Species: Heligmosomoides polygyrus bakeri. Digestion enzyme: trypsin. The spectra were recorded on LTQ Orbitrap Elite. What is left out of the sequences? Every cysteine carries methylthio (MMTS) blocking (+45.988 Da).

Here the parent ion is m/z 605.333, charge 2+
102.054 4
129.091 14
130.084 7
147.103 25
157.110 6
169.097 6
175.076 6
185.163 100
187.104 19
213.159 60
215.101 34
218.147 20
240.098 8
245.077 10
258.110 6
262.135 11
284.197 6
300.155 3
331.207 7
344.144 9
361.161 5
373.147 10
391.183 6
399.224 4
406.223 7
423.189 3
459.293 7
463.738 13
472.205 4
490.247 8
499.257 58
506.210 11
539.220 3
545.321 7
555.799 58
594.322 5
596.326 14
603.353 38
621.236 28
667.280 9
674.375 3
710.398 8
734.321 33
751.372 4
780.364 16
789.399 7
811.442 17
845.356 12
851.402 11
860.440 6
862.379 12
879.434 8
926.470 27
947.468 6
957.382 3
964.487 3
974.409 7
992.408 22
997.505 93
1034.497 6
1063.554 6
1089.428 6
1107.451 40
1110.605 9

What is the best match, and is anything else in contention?
VLADTNHQIAK - almost certain

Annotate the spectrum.
- 185.163: a2
- 213.159: b2
- 218.147: y2
- 284.197: b3
- 300.155: internal-LAD
- 399.224: b4
- 406.223: y7 2+
- 459.293: y4
- 463.738: y8 2+
- 490.247: y9-H2O 2+
- 499.257: y9 2+
- 555.799: y10 2+
- 596.326: precursor-H2O 2+
- 710.398: y6
- 751.372: b7
- 811.442: y7
- 879.434: b8
- 926.470: y8
- 997.505: y9
- 1063.554: b10